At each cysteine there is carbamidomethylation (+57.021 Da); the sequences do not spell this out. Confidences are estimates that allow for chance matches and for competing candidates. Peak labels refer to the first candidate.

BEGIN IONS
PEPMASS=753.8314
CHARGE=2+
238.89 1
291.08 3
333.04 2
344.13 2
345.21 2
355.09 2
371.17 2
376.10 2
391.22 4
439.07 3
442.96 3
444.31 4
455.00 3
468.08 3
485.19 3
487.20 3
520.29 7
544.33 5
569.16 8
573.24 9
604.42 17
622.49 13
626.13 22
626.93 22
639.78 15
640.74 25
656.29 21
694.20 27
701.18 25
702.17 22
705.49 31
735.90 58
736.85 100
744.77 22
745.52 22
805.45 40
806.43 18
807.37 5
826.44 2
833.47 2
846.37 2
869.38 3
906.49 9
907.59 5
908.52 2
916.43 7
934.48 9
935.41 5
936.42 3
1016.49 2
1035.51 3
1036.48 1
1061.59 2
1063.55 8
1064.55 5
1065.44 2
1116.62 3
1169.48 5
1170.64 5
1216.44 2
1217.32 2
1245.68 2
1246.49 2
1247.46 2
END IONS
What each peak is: 391.22 (y3); 444.31 (b4); 520.29 (y4); 573.24 (b5); 639.78 (y11^2+); 744.77 (parent-18^2+); 805.45 (y7); 806.43 (y7 M+1); 869.38 (b8-17); 916.43 (y8-18); 934.48 (y8); 935.41 (y8 M+1); 1063.55 (y9); 1064.55 (y9 M+1); 1116.62 (b10); 1245.68 (b11); 1246.49 (b11 M+1)
Suggested sequence: LDSQET[Formyl]PSTEESR 85%
Modifications: formylation on T6
Chemical formula: C59H95N17O29
Precursor mass error: +0.1 ppm
Explained intensity: 24%
Protein match: SWI/SNF complex subunit SWI3 (SWI3, P32591)
Location: 86-98
Observed mass: 1505.648 Da

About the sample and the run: The sample under study is from Saccharomyces cerevisiae. Recorded for this sample: material: Snf2-GFP affinity purification; extract: GFP nanobody pull-down, in-gel trypsin digest. Proteins were cut into peptides with trypsin. Instrument: Orbitrap Fusion. Fragment tolerance: 0.5 m/z.